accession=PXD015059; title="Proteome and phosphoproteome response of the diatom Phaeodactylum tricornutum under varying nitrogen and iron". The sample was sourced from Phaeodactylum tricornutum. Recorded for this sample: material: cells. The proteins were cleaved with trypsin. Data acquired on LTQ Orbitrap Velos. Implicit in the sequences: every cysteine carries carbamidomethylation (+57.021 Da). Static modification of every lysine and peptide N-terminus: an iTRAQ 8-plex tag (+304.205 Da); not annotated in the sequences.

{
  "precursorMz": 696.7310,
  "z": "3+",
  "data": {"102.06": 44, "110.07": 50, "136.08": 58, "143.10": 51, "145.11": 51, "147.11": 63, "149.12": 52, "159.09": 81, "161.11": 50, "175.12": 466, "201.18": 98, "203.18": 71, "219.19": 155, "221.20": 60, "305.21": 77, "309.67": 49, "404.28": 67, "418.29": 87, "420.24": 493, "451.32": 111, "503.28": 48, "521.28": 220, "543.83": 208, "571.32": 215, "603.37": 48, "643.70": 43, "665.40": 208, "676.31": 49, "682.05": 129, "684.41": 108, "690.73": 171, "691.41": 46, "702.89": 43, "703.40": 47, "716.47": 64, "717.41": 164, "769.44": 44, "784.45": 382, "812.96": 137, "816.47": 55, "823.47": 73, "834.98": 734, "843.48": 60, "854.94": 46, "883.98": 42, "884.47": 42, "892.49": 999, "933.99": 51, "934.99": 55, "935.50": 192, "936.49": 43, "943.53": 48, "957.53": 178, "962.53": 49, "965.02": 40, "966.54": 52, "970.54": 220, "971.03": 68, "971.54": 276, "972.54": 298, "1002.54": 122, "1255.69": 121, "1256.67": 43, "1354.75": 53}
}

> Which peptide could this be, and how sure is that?
DTPVVGEVFRIPAVER, 99%

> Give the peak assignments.
102.06 E immonium | 175.12 y1 | 420.24 b1 | 503.28 b2-H2O | 521.28 b2 | 543.83 y9++ | 571.32 y5 | 684.41 y6 | 690.73 prec-H2O+++ | 702.89 b10++ | 717.41 b4 | 784.45 y14++ | 816.47 b5 | 823.47 y7-NH3 | 834.98 y15++ | 843.48 b13++ | 957.53 b15++ | 970.54 y8-NH3 | 1002.54 b7 | 1255.69 y11-NH3 | 1354.75 y12-NH3

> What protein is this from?
Uncharacterized protein (PTTT1_LOCUS40363, A0A8J9TJ83), residues 85 to 100.

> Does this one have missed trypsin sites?
1 left uncut: after R10.

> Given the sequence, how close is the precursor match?
The m/z calculates to 696.7300, so the error is +1.4 ppm.

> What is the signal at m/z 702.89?
You are looking at b10++ at m/z 702.89, which corresponds to the first 10 residues (DTPVVGEVFR), charge 2+.